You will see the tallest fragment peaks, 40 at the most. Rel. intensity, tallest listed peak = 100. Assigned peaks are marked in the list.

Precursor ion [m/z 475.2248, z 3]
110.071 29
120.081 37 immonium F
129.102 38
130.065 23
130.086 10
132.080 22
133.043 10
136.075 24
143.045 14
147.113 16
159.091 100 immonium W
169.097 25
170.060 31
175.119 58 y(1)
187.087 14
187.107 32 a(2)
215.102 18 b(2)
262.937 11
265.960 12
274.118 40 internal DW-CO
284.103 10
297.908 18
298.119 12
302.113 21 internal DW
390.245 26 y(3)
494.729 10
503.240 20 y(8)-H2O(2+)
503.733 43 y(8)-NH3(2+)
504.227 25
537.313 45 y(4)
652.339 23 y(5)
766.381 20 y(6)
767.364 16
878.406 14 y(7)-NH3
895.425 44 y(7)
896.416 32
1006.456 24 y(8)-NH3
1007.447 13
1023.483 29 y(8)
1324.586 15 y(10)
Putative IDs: {"VDWQENDFSKR": "99%"}
Modified residues: none; Molecular formula: C62H90N18O21; Bond coverage: 9 of 10; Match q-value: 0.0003; Stretches of unproven order: S9-K10

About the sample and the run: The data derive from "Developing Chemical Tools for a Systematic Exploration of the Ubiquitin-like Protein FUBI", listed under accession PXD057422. The sample derives from Homo sapiens. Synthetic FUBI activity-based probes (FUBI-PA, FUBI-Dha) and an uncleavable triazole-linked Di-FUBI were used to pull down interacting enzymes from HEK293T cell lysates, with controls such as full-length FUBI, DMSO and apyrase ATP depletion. Recorded for this sample: strain: HEK293T; material: cell lysate pulldown; extract: neutravidin affinity pulldown. Proteins were cut into peptides with trypsin. The instrument in this experiment was Orbitrap Exploris 480. The software merged each recognised isotope cluster into one peak at charge 1.